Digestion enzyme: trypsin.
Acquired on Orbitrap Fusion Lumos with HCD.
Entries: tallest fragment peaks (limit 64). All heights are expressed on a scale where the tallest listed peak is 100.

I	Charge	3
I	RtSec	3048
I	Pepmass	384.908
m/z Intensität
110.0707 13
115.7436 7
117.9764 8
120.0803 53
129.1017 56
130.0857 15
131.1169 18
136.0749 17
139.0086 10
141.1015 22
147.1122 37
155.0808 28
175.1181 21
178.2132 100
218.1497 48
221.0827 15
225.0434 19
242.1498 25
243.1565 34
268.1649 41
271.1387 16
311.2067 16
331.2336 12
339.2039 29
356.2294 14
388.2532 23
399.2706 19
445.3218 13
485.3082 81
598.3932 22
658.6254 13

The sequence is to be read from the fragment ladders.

Precursor m/z 384.908 at 3+ works out to 1151.702 Da neutral mass.

From the C-terminus, the y series, with water plus one proton (19.018) as its origin:
y1 147.1122: +128.0944 = K
y2 218.1497: +71.0375 = A
y3 331.2336: +113.0839 = L/I
y4 388.2532: +57.0196 = G
y5 485.3082: +97.0550 = P
y6 598.3932: +113.0850 = L/I
Difference between MH+ and the last y ion: 554.32 = a gap that this step does not resolve

Partial sequence: [554.32]LPGLAK. L = Leu or Ile.

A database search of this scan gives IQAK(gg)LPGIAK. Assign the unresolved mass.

554.32 = IQAK(gg) (calculated 554.318)
The peptide's calculated mass is 1151.703 Da.

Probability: 99%
Peak identities: 129.1017: y1-H2O, 130.0857: y1-NH3, 147.1122: y1, 218.1497: y2, 242.1498: b2, 243.1565: y5^2, 268.1649: LPG internal, 331.2336: y3, 339.2039: PGIA internal, 388.2532: y4, 485.3082: y5, 598.3932: y6